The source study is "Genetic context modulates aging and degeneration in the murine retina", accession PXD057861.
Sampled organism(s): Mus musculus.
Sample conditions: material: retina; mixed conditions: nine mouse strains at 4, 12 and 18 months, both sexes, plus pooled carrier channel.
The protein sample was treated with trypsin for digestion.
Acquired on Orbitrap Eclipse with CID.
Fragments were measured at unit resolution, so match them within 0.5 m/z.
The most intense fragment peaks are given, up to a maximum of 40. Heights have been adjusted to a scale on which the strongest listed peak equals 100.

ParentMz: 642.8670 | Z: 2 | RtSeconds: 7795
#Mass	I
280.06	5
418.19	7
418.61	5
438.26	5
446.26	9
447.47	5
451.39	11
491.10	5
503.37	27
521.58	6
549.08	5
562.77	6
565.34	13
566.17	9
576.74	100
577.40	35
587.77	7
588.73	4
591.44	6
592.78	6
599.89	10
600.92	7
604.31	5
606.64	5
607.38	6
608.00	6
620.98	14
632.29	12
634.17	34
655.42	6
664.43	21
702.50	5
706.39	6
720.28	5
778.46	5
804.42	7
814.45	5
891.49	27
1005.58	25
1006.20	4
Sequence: (tmtpro)-LFVGGLNFN (0.99)
Mods: a TMTpro tag on the N-terminus
Elemental formula: C55[13C]7H94N12[15N]2O15
Mass error: -0.3 ppm
Protein's organism: Mus musculus
Neutral mass: 1283.719 Da
Cleavage: one end was not made by the enzyme
Peak annotations: 280.06 [y2], 418.19 [b1], 565.34 [b2], 604.31 [y6-NH3], 634.17 [parent-H2O++], 664.43 [b3], 720.28 [y7], 778.46 [b5], 891.49 [b6], 1005.58 [b7]